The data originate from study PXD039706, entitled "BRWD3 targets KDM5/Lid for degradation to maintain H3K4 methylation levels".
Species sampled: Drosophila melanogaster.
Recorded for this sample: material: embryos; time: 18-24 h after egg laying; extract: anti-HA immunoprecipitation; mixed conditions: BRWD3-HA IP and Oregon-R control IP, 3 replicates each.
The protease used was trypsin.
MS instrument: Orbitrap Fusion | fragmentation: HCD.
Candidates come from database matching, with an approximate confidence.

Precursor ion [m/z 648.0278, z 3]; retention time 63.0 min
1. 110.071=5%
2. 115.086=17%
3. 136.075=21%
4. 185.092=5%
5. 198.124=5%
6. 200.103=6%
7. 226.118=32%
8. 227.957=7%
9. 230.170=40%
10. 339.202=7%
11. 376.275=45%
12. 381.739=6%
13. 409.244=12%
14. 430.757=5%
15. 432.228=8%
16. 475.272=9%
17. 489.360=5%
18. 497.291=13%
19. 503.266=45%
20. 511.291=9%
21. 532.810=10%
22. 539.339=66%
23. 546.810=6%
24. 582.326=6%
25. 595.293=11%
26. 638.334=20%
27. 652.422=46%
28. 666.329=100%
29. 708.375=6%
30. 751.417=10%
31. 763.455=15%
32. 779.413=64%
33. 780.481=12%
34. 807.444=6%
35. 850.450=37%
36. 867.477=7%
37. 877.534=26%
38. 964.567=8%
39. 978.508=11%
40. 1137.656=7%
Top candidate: (tmt)-DSAYLAQSPQLYK(tmt), confident
Molecular formula: C83[13C]8H142N18[15N]2O26
Theoretical neutral mass: 1941.0613 Da
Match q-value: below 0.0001
Source protein: Aspartate--tRNA ligase, cytoplasmic (AspRS, Q9XYM1)
Precursor neutral mass: 1941.062 Da
Residues the ladder does not order: D1-S2
Peak identities:
immonium Y	136.08
internal-SP	185.09
internal-PQ-CO	198.12
internal-AQ	200.10
internal-PQ	226.12
cleaved tag	230.17
internal-PQL	339.20
y1	376.28
y5-NH3(2+)	430.76
b2	432.23
a3	475.27
b3	503.27
y2	539.34
y7(2+)	546.81
a4	638.33
y3	652.42
b4	666.33
a5	751.42
y4-NH3	763.46
b5	779.41
y4	780.48
b6	850.45
y5	877.53
y6	964.57
b7	978.51